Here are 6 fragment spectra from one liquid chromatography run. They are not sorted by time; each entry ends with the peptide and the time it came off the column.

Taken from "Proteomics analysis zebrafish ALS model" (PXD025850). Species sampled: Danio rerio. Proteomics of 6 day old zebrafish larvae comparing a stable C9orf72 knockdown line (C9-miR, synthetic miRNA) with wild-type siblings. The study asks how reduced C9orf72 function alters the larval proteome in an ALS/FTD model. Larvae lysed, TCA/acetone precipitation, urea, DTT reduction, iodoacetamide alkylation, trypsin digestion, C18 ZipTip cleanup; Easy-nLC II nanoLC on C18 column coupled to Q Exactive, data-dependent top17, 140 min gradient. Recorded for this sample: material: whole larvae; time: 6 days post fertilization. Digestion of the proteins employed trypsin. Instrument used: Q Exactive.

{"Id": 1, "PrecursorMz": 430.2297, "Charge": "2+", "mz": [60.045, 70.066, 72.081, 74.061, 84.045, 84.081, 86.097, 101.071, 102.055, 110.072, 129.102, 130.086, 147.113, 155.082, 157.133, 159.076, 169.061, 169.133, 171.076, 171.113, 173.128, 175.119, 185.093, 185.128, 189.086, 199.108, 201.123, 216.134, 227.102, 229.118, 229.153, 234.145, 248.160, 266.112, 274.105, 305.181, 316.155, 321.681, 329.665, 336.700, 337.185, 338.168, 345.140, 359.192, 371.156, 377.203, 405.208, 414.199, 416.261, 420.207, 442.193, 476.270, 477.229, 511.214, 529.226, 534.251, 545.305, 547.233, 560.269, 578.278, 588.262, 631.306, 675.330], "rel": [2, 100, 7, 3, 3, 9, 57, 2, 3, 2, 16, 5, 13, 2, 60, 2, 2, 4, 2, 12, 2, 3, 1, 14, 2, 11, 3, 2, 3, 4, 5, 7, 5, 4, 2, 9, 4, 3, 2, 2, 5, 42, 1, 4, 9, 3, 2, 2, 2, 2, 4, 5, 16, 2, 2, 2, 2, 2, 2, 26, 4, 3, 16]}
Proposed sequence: ALPTGDASK
Estimated confidence: secure
Fragment ions: {"60.045": "Imm-S", "70.066": "Imm-P", "74.061": "Imm-T", "84.081": "Imm-K-NH3", "86.097": "Imm-L/I", "129.102": "y1-H2O", "130.086": "y1-NH3", "147.113": "y1", "157.133": "a2", "159.076": "TG internal", "171.113": "PT-CO internal", "185.128": "b2", "199.108": "PT internal", "216.134": "y2-H2O", "234.145": "y2", "274.105": "TGD internal", "305.181": "y3", "338.168": "y7(2+)", "345.140": "TGDA internal", "371.156": "PTGD internal", "420.207": "y4", "442.193": "PTGDA internal", "477.229": "y5", "529.226": "PTGDAS internal", "560.269": "y6-H2O", "578.278": "y6", "675.330": "y7"}
RT (min): 32.7

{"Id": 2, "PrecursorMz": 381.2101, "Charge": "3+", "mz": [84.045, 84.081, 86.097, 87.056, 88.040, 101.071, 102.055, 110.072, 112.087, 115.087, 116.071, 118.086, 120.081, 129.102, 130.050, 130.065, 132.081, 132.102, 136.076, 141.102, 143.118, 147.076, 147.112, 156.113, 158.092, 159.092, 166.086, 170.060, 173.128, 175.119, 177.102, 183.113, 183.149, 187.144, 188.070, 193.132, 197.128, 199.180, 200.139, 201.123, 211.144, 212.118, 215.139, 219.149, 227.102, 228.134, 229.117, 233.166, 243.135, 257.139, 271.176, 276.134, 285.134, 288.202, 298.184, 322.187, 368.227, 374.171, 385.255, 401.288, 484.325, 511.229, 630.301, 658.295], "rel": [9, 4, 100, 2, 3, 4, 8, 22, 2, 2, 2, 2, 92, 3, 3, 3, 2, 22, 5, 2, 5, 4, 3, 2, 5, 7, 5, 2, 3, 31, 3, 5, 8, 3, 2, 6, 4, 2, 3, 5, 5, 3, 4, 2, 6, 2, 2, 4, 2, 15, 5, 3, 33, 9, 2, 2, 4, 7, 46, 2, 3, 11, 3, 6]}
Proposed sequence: HFPEFVPLR
Estimated confidence: secure
Fragment ions: {"84.045": "Imm-E-H2O", "86.097": "Imm-L/I", "102.055": "Imm-E", "110.072": "Imm-H", "112.087": "Imm-R-NH3", "120.081": "Imm-F", "158.092": "y1-NH3", "175.119": "y1", "183.149": "PL-CO internal", "193.132": "y3(2+)", "197.128": "VP internal", "211.144": "PL internal", "227.102": "PE internal", "257.139": "a2", "271.176": "y2-NH3", "285.134": "b2", "288.202": "y2", "368.227": "y3-NH3", "374.171": "FPE internal", "385.255": "y3", "484.325": "y4", "511.229": "b4", "630.301": "a5", "658.295": "b5"}
RT (min): 85.1

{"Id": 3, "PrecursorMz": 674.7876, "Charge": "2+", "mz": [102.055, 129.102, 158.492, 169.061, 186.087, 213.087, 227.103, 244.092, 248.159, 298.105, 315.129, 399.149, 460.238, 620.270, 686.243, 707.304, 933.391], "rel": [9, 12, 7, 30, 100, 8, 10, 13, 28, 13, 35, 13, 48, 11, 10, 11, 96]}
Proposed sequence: ANETPESC[+57.0215]PDTK
Estimated confidence: secure
Fragment ions: {"102.055": "Imm-E", "129.102": "y1-H2O", "169.061": "b2-NH3", "186.087": "b2", "213.087": "PD internal", "227.103": "PE internal", "244.092": "NE internal", "248.159": "y2", "298.105": "b3-NH3", "315.129": "b3", "399.149": "b4-NH3", "460.238": "y4", "620.270": "y5", "686.243": "PESC[+57.0215]PD internal", "707.304": "y6", "933.391": "y8"}
RT (min): 28.6

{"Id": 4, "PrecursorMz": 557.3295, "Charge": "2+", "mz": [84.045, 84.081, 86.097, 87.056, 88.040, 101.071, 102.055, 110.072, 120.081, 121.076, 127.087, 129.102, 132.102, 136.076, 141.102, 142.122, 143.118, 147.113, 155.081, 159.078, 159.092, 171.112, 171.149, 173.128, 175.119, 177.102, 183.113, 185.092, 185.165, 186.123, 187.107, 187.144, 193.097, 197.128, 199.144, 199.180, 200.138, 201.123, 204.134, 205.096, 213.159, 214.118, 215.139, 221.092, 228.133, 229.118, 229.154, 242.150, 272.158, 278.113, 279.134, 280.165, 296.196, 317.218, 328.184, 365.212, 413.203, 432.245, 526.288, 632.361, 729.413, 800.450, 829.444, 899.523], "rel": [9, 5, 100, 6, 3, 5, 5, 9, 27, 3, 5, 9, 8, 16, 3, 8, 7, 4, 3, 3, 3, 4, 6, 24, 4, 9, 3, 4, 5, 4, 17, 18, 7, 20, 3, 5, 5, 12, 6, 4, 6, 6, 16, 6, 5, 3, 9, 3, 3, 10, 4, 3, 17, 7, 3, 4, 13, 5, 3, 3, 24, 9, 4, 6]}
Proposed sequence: ITVAPSLDLGK
Estimated confidence: secure
Fragment ions: {"84.081": "Imm-K-NH3", "86.097": "Imm-L/I", "88.040": "Imm-D", "129.102": "y1-H2O", "143.118": "VA-CO internal", "147.113": "y1", "171.112": "VA internal", "173.128": "TV-CO internal", "183.113": "TV-H2O internal", "185.092": "PS internal", "186.123": "y2-H2O", "187.107": "y2-NH3", "187.144": "a2", "197.128": "b2-H2O", "201.123": "TV internal", "204.134": "y2", "215.139": "b2", "229.118": "LD internal", "272.158": "TVA internal", "296.196": "b3-H2O", "317.218": "y3", "365.212": "y7(2+)", "413.203": "PSLD internal", "432.245": "y4", "526.288": "PSLDL internal", "632.361": "y6", "729.413": "y7", "800.450": "y8", "899.523": "y9"}
RT (min): 78.0

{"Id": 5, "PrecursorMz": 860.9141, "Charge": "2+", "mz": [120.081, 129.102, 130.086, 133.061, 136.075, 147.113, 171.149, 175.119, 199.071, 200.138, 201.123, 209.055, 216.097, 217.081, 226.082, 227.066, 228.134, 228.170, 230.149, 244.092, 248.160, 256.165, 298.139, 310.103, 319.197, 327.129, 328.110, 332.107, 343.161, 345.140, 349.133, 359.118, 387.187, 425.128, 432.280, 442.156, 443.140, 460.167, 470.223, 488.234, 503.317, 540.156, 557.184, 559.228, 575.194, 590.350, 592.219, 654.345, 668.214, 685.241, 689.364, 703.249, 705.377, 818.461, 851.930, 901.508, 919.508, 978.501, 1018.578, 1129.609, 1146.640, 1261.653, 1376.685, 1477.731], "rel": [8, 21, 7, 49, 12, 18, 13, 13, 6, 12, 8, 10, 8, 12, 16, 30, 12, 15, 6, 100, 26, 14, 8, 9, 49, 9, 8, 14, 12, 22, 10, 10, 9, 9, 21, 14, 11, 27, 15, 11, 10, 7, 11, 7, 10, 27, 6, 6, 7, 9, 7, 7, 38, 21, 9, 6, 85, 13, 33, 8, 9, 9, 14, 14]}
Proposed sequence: DQTDDQVTIDSAIATK
Estimated confidence: secure
Fragment ions: {"129.102": "y1-H2O", "130.086": "y1-NH3", "147.113": "y1", "199.071": "TD-H2O internal", "200.138": "QV-CO internal", "201.123": "VT internal", "216.097": "a2", "217.081": "TD internal", "226.082": "b2-H2O", "227.066": "b2-NH3", "228.134": "QV internal", "230.149": "y2-H2O", "244.092": "b2", "248.160": "y2", "256.165": "AIA internal", "319.197": "y3", "327.129": "b3-H2O", "328.110": "b3-NH3", "332.107": "TDD internal", "343.161": "DQV internal", "345.140": "b3", "359.118": "DDQ internal", "387.187": "IDSA internal", "432.280": "y4", "442.156": "b4-H2O", "443.140": "b4-NH3", "460.167": "b4", "503.317": "y5", "557.184": "b5-H2O", "575.194": "b5", "590.350": "y6", "685.241": "b6-H2O", "703.249": "b6", "705.377": "y7", "818.461": "y8", "919.508": "y9", "1018.578": "y10", "1129.609": "y11-NH3", "1146.640": "y11", "1261.653": "y12", "1376.685": "y13", "1477.731": "y14"}
RT (min): 70.3

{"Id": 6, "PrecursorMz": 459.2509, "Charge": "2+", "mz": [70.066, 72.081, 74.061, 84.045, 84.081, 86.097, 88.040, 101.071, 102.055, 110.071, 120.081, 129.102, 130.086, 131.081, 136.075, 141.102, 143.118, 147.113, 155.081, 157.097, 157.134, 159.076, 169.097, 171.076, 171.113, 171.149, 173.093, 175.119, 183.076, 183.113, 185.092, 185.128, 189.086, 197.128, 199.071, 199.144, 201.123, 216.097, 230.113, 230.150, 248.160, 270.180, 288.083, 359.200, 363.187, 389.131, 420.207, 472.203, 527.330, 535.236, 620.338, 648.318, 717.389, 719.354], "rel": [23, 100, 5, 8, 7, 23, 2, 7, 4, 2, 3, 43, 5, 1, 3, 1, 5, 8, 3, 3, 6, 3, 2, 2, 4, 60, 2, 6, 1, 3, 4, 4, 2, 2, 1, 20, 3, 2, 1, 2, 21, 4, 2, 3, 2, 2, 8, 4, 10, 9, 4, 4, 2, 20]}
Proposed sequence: VVALDGDTK
Estimated confidence: secure
Fragment ions: {"72.081": "Imm-V", "74.061": "Imm-T", "84.081": "Imm-K-NH3", "86.097": "Imm-L/I", "88.040": "Imm-D", "129.102": "y1-H2O", "130.086": "y1-NH3", "143.118": "VA-CO internal", "147.113": "y1", "157.134": "AL-CO internal", "171.113": "VA internal", "171.149": "a2", "185.128": "AL internal", "199.144": "b2", "230.150": "y2-H2O", "248.160": "y2", "270.180": "b3", "288.083": "DGD internal", "363.187": "y3", "389.131": "DGDT internal", "420.207": "y4", "535.236": "y5", "648.318": "y6", "719.354": "y7"}
RT (min): 42.7